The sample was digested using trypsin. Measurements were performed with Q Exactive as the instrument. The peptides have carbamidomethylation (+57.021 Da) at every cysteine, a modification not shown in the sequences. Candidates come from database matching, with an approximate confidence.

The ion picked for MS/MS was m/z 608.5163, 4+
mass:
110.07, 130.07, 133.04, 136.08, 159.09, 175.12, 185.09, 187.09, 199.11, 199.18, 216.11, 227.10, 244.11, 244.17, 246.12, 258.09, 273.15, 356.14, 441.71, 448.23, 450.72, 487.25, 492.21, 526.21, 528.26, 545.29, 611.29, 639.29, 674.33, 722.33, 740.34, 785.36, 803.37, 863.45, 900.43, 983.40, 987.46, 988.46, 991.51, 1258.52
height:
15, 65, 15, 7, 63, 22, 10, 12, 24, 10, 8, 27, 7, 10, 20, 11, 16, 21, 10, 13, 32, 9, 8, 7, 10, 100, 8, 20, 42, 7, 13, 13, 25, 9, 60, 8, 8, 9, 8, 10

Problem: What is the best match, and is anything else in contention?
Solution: SWDHLTCTAEGWSPEEPCLR
Reliability: high
Close rivals: none

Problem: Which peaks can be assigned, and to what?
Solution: immonium H = 110.07, immonium C(cam) = 133.04, immonium W = 159.09, y1 = 175.12, SP internal = 185.09, PE-CO internal = 199.11, GW-CO internal = 216.11, PE internal = 227.10, GW internal = 244.11, a2 = 246.12, PC internal = 258.09, y4++ = 273.15, PEE internal = 356.14, y7-H2O++ = 441.71, y3 = 448.23, y7++ = 450.72, b8-H2O++ = 492.21, b4 = 526.21, y4-NH3 = 528.26, y4 = 545.29, a5 = 611.29, b5 = 639.29, y5 = 674.33, b6-H2O = 722.33, b6 = 740.34, y6-H2O = 785.36, y6 = 803.37, y7 = 900.43, b8-H2O = 983.40, y8 = 987.46, y8 iso1 = 988.46, b11 = 1258.52